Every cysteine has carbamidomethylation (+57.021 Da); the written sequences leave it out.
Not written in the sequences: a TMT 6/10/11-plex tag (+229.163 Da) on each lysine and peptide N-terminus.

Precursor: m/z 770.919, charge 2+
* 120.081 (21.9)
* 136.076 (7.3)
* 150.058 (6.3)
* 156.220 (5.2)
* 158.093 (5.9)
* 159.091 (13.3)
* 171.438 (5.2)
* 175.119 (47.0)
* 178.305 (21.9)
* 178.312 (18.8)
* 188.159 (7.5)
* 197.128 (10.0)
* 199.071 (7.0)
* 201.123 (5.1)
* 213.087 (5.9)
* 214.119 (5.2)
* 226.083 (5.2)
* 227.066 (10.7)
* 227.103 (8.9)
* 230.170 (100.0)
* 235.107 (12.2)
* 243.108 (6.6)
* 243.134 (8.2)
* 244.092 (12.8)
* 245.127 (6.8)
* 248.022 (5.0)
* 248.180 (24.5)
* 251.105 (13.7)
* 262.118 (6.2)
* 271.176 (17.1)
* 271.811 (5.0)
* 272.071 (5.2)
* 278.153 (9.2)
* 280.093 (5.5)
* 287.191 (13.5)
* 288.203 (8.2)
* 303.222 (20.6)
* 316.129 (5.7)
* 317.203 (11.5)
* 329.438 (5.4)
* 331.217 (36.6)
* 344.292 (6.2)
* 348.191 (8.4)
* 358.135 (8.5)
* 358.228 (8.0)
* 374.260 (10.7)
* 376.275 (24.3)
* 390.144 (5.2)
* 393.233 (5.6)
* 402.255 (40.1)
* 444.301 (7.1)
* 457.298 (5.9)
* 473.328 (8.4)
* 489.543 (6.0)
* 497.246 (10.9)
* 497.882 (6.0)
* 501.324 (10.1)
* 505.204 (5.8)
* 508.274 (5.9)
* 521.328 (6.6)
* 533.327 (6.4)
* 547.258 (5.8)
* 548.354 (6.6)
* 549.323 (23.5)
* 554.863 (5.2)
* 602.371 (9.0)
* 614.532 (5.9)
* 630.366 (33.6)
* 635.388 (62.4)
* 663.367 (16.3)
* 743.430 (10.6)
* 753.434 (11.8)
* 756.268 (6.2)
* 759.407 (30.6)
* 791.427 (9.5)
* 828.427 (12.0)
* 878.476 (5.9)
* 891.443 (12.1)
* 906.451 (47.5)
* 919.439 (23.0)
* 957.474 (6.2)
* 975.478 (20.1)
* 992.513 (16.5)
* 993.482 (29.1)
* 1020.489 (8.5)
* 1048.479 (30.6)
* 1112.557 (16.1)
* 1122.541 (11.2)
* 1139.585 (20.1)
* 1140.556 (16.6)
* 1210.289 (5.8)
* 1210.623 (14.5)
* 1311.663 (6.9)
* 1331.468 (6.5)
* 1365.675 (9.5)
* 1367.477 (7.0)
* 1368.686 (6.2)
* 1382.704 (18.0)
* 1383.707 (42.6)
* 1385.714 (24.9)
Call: TAFNQDSFLLR
Assignment confidence: confident, 99%
Close rivals: none close
Modifications: only the fixed ones
Calculated monoisotopic mass: 1539.8248 Da
Bonds covered: 10 of 10
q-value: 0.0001
Neutral mass: 1539.823 Da
Fragment ions:
- y1 +R, 175.119
- y2 +L, 288.203
- y4 +FL, 548.354
- y5 +S, 635.388
- y7 +QD, 878.476
- y8 +N, 992.513
- y9 +F, 1139.585
- y10 +A, 1210.623
- b1 +T, 331.217
- b2 +A, 402.255
- b3 +F, 549.323
- b4 +N, 663.367
- b5 +Q, 791.427
- b6 +D, 906.451
- b7 +S, 993.482
- b8 +F, 1140.556
- y1-NH3, 158.093
- y2-NH3, 271.176
- b7-H2O, 975.478
- b8-H2O, 1122.541
- a1, 303.222
- a2, 374.260
- a3, 521.328
- a8, 1112.557
- internal SFL, 348.191
- internal NQD, 358.135
- internal FNQD, 505.204
- immonium F, 120.081
- tag ion, 230.170

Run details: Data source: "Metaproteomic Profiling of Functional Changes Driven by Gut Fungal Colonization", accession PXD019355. Origin (species): Mus musculus. Digestion was done with trypsin. Instrument = Orbitrap Fusion Lumos; fragmentation = HCD.